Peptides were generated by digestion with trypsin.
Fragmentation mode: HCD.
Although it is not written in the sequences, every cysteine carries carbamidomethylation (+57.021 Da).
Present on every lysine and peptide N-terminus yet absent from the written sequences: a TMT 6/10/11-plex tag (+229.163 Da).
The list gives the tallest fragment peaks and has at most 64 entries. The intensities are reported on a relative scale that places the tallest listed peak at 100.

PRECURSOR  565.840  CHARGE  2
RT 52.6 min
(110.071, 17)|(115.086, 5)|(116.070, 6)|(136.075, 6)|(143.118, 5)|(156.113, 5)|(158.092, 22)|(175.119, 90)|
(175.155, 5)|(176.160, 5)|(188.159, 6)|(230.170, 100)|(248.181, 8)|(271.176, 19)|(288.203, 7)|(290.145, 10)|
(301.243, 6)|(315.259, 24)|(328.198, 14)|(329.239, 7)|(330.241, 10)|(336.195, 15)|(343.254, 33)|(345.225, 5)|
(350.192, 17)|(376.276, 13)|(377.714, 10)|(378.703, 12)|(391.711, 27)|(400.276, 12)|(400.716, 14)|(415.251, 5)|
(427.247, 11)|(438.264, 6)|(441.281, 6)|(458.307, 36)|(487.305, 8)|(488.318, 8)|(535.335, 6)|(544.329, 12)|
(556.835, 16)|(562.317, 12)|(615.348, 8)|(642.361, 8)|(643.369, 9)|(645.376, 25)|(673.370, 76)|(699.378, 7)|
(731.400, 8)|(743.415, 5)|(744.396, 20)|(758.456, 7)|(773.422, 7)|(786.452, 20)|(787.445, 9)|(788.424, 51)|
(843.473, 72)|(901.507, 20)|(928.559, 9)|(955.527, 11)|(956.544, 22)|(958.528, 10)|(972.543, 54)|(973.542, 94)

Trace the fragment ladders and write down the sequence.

The precursor m/z of 565.840 at charge 2+ translates to a neutral mass of 1129.665 Da.

The y ladder begins at 19.018 (water plus a proton) and is read from the C-terminus:
y1 175.119: +156.101 = R
y2 288.203: +113.084 = L/I
y3 345.225: +57.022 = G
y4 458.307: +113.082 = L/I
y 731.400: +273.093 = a gap that could be S + W
y 788.424: +57.024 = G
From the final y ion to the whole peptide (MH+): 342.25 = L/I with the terminal +229.16

b ions read from the N-terminal end; the starting point is a proton (1.007):
b1 343.254: +342.247 = L/I with the terminal +229.16
b2 400.276: +57.022 = G
b3 487.305: +87.029 = S
b4 544.329: +57.024 = G
b5 673.370: +129.041 = E
b6 786.452: +113.082 = L/I
b7 843.473: +57.021 = G
The last b ion falls 269.19 short of MH+ minus water, which corresponds to a gap that could be L/I + R

The spectrum is assigned to LGSGELGLR, calculated mass 1129.666 Da. Telling L from I takes more than these masses.

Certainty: 99%
Annotation: 230.170 cleaved tag | 175.119 y1+ | 673.370 b5+ | 843.473 b7+ | 788.424 y8+ | 458.307 y4+ | 343.254 b1+ | 645.376 a5+ | 315.259 a1+ | 158.092 y1-NH3+ | 786.452 b6+ | 271.176 y2-NH3+ | 556.835 parent-H2O++ | 328.198 y3-NH3+ | 544.329 b4+ | 400.276 b2+ | 487.305 b3+ | 731.400 y7+ | 758.456 a6+ | 288.203 y2+ | 441.281 y4-NH3+ | 345.225 y3+